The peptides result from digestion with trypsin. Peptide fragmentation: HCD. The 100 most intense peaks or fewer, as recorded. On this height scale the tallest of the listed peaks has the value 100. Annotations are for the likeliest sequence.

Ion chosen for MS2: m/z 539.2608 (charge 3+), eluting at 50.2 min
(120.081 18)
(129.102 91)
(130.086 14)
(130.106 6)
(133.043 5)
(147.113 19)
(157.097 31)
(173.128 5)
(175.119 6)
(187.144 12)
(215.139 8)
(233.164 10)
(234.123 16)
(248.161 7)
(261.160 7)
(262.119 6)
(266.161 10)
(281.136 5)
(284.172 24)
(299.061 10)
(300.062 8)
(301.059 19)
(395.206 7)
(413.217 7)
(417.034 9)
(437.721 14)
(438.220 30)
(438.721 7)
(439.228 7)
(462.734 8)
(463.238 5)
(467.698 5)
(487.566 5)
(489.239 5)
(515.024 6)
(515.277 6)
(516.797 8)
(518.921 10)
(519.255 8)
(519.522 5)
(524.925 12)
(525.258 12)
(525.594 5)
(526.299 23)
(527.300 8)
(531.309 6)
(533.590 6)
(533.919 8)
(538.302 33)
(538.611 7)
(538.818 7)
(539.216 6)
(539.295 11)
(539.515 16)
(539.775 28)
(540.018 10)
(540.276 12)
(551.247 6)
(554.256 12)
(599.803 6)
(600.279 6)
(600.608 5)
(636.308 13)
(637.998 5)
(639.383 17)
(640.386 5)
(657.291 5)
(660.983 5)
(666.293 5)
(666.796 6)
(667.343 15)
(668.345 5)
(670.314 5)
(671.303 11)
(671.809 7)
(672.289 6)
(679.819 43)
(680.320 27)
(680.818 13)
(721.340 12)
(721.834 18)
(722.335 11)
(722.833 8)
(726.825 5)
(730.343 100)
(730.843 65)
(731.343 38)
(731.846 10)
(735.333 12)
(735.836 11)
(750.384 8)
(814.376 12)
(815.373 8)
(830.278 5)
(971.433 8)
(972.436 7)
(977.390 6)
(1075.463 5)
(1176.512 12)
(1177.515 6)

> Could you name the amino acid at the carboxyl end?
Lysine (K).

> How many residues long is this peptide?
Number of residues: 12.

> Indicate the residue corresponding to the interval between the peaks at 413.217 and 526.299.
Taking the difference yields 113.082, in agreement with leucine or isoleucine (L/I), residue mass 113.084.

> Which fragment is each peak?
- y1, 147.11
- y2, 284.17
- y3, 413.22
- y4, 526.30
- y5, 639.38
- y9++, 599.80
- y10++, 679.82
- y11++, 730.34
- b1, 157.10
- b7, 977.39
- b11++, 735.33
- y1-NH3, 130.09
- y2-H2O, 266.16
- y3-H2O, 395.21
- y11-H2O++, 721.34
- y11-NH3++, 721.83
- b11-NH3++, 726.83
- a1, 129.10
- prec-NH3+++, 533.59
- imm C(cam), 133.04
- a1 13C, 130.11
- y4 13C, 527.30
- y5 13C, 640.39
- y10++ 13C, 680.32
- y10++ 13C2, 680.82
- y11-NH3++ 13C, 722.34
- y11-NH3++ 13C2, 722.83
- y11++ 13C, 730.84
- y11++ 13C2, 731.34
- y11++ 13C3, 731.85
- b11++ 13C, 735.84

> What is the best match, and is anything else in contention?
  (+43.01)-LTC(+57.02)RDC(+57.02)QLLEHK (99%)